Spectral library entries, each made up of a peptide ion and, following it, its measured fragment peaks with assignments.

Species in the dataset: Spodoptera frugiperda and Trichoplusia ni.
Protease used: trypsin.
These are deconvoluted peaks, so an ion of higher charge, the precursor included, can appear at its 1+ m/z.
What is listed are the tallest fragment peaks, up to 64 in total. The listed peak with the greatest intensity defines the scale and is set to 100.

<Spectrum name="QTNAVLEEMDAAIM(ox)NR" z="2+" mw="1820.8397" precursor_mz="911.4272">
<mass_to_charge>120.081 129.103 136.076 147.113 158.093 171.113 175.119 185.092 186.087 212.103 213.087 216.098 230.114 233.165 243.134 257.125 261.160 283.104 285.155 287.135 309.119 326.144 327.130 328.155 331.199 341.219 344.157 345.218 357.249 370.172 386.202 397.182 398.167 415.193 432.247 436.196 452.215 469.242 474.269 496.252 497.237 514.263 556.321 627.358 686.347 687.351 691.358 742.386 743.432 806.381 873.424 937.426 1002.468 1066.463 1131.511 1184.707 1195.510 1244.594 1246.588 1308.594 1343.677 1407.649 1414.705 1528.748</mass_to_charge>
<relInt>36 17 15 13 12 10 26 17 21 17 11 13 29 21 9 14 9 10 13 17 16 16 59 16 17 13 10 16 14 18 14 32 95 36 10 16 11 15 22 13 24 12 9 39 24 41 31 11 30 13 29 19 36 26 50 9 34 100 9 65 26 9 11 13</relInt>
<ion>"" "" "" "" "y1-NH3" "internal-AV" "y1" "" "internal-NA" "b2-H2O" "b2-NH3" "internal-TN" "b2" "" "internal-LE" "" "" "" "internal-NAV" "internal-TNA" "" "b3-H2O" "b3-NH3" "" "" "" "b3" "" "" "" "internal-TNAV" "b4-H2O" "b4-NH3" "b4" "" "y3" "" "" "" "b5-H2O" "b5-NH3" "b5" "y5-CH4SO" "y6-CH4SO" "" "" "y6" "y7-CH4SO" "" "y7" "y8-CH4SO" "y8" "y9-CH4SO" "y9" "b10" "" "y10" "y11-CH4SO" "" "y11" "" "y12" "y13-CH4SO" "y14-CH4SO"</ion>
</Spectrum>
Est. probability: 0.99

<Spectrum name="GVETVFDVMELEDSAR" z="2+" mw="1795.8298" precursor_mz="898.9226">
<mass_to_charge>110.072 120.081 129.102 130.087 136.076 143.118 147.113 157.097 169.133 173.128 175.119 183.113 183.149 185.092 187.108 195.076 197.128 201.123 203.102 211.144 213.087 223.107 229.116 231.097 240.134 246.156 258.143 263.103 282.122 286.139 294.144 294.181 312.155 330.166 333.188 339.202 340.183 342.162 344.145 351.166 362.171 369.177 387.187 423.224 428.234 440.252 441.236 448.215 458.262 468.246 486.261 577.257 690.341 730.336 801.371 819.383 950.424 1049.491 1147.502 1164.521 1293.574 1311.588 1410.654 1511.701</mass_to_charge>
<relInt>2 11 41 2 5 2 4 36 2 9 16 2 5 3 2 5 2 9 2 6 23 3 4 7 4 4 4 3 3 12 5 4 11 3 35 4 6 4 3 3 6 41 16 6 3 6 4 13 4 17 3 10 19 2 3 16 43 37 2 39 5 100 17 11</relInt>
<ion>"" "imm(F)" "a2" "" "" "" "" "b2" "" "internal-TV-CO" "y1" "internal-TV-H2O" "" "" "" "" "" "internal-TV" "internal-ET-CO" "" "internal-ET-H2O" "" "internal-VE" "internal-ET" "" "y2" "a3" "internal-FD" "" "b3" "" "" "internal-VET-H2O" "internal-VET" "y3" "" "" "" "" "" "internal-VFD" "b4-H2O" "b4" "" "" "" "" "y4" "a5" "b5-H2O" "b5" "y5" "y6" "b7-H2O" "y7-H2O" "y7" "y8" "y9" "y10-NH3" "y10" "y11-H2O" "y11" "y12" "y13"</ion>
</Spectrum>
Est. probability: 0.99

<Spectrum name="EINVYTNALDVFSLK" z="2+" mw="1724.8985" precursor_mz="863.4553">
<mass_to_charge>110.072 120.081 129.066 129.102 130.087 136.076 141.102 147.113 155.082 157.134 169.097 175.119 183.055 183.149 185.129 186.124 187.144 197.129 201.124 211.144 214.119 215.139 216.097 225.124 228.135 229.118 241.063 242.149 243.134 260.198 263.102 265.116 268.165 287.134 304.163 313.186 339.167 343.161 347.229 355.197 357.177 370.107 393.212 399.222 410.241 414.201 428.250 438.234 441.143 442.277 456.247 494.299 515.248 593.367 629.325 678.313 708.393 809.377 821.480 892.514 1006.556 1107.604 1252.655 1270.671</mass_to_charge>
<relInt>23 50 8 27 11 34 8 34 10 11 12 27 8 25 11 49 26 54 9 11 26 71 7 43 13 10 7 7 30 14 8 9 13 9 9 10 100 8 23 10 75 17 7 15 16 10 12 15 12 8 14 39 7 27 8 8 27 11 14 17 21 48 10 49</relInt>
<ion>"" "imm(F)" "" "y1-H2O" "y1-NH3" "imm(Y)" "" "y1" "" "internal-AL-CO" "" "" "" "" "internal-AL" "internal-NV-CO" "" "" "internal-SL" "" "internal-NV" "a2" "internal-TN" "b2-H2O" "internal-IN" "internal-LD" "" "" "b2" "y2" "" "internal-YT" "" "internal-TNA" "" "" "b3-H2O" "" "y3" "" "b3" "" "" "internal-ALDV" "" "internal-NALD" "a4" "b4-H2O" "" "" "b4" "y4" "" "y5" "" "" "y6" "" "y7" "y8" "y9" "y10" "y11-H2O" "y11"</ion>
</Spectrum>
Est. probability: 0.99

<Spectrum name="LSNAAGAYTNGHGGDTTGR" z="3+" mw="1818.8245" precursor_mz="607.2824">
<mass_to_charge>110.072 120.081 122.072 129.066 129.103 136.076 147.113 152.071 155.082 155.118 158.093 169.097 173.129 175.119 186.088 200.103 201.124 202.083 232.141 235.122 235.156 257.125 263.151 273.119 274.143 297.157 299.135 315.166 327.130 363.176 364.114 386.203 434.237 478.242 577.311 609.765 636.310 663.306 671.305 673.300 673.794 674.287 678.343 734.331 800.361 857.387 913.442 936.434 939.487 954.404 971.429 1055.454 1072.477 1169.644 1196.651 1213.674 1235.537 1289.554 1306.571 1363.597 1417.614 1434.636 1505.672 1816.839</mass_to_charge>
<relInt>56 10 13 9 18 66 10 27 9 9 31 17 29 34 24 17 21 28 8 13 11 10 9 31 17 16 15 22 8 16 8 12 43 9 23 8 9 78 9 10 12 8 14 17 66 53 8 28 10 9 56 26 78 8 20 100 54 9 11 56 10 35 9 25</relInt>
<ion>"imm(H)" "" "" "internal-AG" "" "imm(Y)" "" "" "" "" "y1-NH3" "" "a2" "y1" "internal-NA" "internal-AAG" "b2" "internal-SN" "y2" "" "" "internal-NAA" "" "internal-SNA" "" "b3-H2O" "" "b3" "" "" "" "b4" "y4" "" "" "y12-NH3(2+)" "" "y7" "" "y14-H2O(2+)" "y14-NH3(2+)" "" "" "" "y8" "y9" "" "" "" "y10-NH3" "y10" "y11-NH3" "y11" "" "" "" "y12" "y13-NH3" "y13" "y14" "y15-NH3" "y15" "y16" ""</ion>
</Spectrum>
Est. probability: 0.99

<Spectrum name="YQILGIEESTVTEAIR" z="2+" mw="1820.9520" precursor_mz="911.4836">
<mass_to_charge>110.072 115.087 120.081 129.102 136.076 143.118 147.113 171.113 175.119 181.062 181.097 199.181 214.155 226.119 227.175 242.150 264.134 275.103 284.124 284.197 288.203 292.129 338.206 349.150 355.234 359.239 360.192 369.287 388.187 395.230 399.150 405.214 462.236 473.275 488.284 497.201 521.169 530.296 547.324 575.321 589.333 610.295 683.262 688.402 723.379 789.446 811.319 836.466 876.479 924.407 987.508 999.527 1005.521 1086.558 1116.552 1134.564 1187.609 1247.649 1260.645 1286.656 1304.670 1399.746 1417.754 1530.840</mass_to_charge>
<relInt>3 2 3 4 45 2 3 2 13 2 22 5 2 4 4 3 3 12 2 7 2 100 2 2 2 10 4 2 2 4 4 23 4 2 2 2 2 2 2 3 6 6 3 4 5 5 8 4 16 5 2 3 17 3 4 40 4 13 2 3 58 2 36 17</relInt>
<ion>"" "" "" "" "imm(Y)" "internal-LG-CO" "" "internal-LG" "y1" "" "" "internal-IL-CO" "internal-QI-CO" "" "internal-IL" "internal-QI" "a2" "b2-NH3" "" "internal-ILG" "y2" "b2" "" "" "internal-QIL" "y3" "" "" "b3-NH3" "" "" "b3" "" "" "y4" "" "" "" "a5" "b5" "y5" "" "" "b6" "" "y7" "" "" "y8" "" "y9-H2O" "" "y9" "" "b10-H2O" "b10" "" "y11" "" "y12-H2O" "y12" "y13-H2O" "y13" "y14"</ion>
</Spectrum>
Est. probability: 0.99

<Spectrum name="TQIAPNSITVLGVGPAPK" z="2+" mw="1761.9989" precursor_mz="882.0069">
<mass_to_charge>110.071 119.082 129.066 129.102 136.075 141.102 147.113 169.097 195.076 202.118 212.103 213.087 226.118 226.154 228.135 230.113 235.119 242.150 244.165 254.161 281.124 283.140 284.171 297.192 299.135 325.187 341.180 343.197 379.197 381.221 394.207 396.222 412.257 414.236 432.244 468.253 469.277 480.203 495.294 499.214 506.243 552.243 568.346 594.323 625.366 669.307 680.334 707.405 738.450 779.401 797.366 837.517 895.421 938.566 997.464 1025.458 1051.656 1066.550 1138.681 1252.733 1331.760 1349.777 1420.815 1524.667</mass_to_charge>
<relInt>3 16 2 5 3 4 4 7 11 3 12 3 7 3 2 100 4 4 14 7 3 4 4 5 7 9 3 35 3 7 5 6 5 6 2 3 22 3 3 4 5 3 5 3 17 2 14 2 13 6 19 5 4 15 6 11 3 4 5 2 4 30 6 3</relInt>
<ion>"" "" "" "y1-H2O" "" "internal-AP-CO" "y1" "internal-AP" "" "a2" "b2-H2O" "b2-NH3" "internal-GPA" "y2-H2O" "" "b2" "" "internal-QI" "y2" "" "internal-PNS-H2O" "internal-APN" "" "y3-H2O" "internal-PNS" "b3-H2O" "" "b3" "" "" "" "b4-H2O" "y4" "b4" "" "" "y5" "" "" "" "" "" "y6" "" "y7" "" "" "" "y8" "" "" "y9" "" "y10" "" "" "y11" "" "y12" "y13" "y14-H2O" "y14" "y15" ""</ion>
</Spectrum>
Est. probability: 0.99